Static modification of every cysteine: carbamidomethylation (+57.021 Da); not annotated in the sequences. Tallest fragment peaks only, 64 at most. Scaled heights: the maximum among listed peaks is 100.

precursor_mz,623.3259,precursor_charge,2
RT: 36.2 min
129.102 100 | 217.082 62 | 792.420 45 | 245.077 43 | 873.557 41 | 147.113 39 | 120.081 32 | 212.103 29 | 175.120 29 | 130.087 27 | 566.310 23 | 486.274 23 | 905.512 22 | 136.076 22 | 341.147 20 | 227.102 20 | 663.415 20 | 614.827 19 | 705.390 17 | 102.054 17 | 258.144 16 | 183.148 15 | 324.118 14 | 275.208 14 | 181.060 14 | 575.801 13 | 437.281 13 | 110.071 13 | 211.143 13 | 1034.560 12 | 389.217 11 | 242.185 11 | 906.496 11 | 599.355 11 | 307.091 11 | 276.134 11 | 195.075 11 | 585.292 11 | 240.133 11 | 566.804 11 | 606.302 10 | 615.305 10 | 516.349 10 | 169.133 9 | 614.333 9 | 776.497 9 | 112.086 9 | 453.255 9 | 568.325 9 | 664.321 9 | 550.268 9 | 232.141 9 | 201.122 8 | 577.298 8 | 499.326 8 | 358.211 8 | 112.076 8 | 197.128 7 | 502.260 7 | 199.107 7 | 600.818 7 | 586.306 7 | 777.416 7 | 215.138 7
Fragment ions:
102.054 → imm E
110.071 → imm H
112.086 → imm R-NH3
129.102 → y1-H2O
130.087 → y1-NH3
147.113 → y1
195.075 → b2-NH3
212.103 → b2
258.144 → y2-NH3
324.118 → b3-NH3
341.147 → b3
453.255 → y7++
550.268 → b9++
566.310 → y9++
568.325 → y4
614.333 → precursor-H2O++
705.390 → y5
792.420 → y6
905.512 → y7
1034.560 → y8
Sequence: NPEISHRHQK
Match probability: 99%
Other possibilities: nothing close
Modifications: none
Molecular formula: C52H84N20O16
Precursor mass error: -0.1 ppm
Explained intensity: 41%
Cleavages seen: 7 of 9
Observed mass: 1244.637 Da
Order not shown by the fragments: R7-Q9

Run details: Experimental condition: run type: standard. Fragmentation technique: HCD. The peptides are synthetic standards.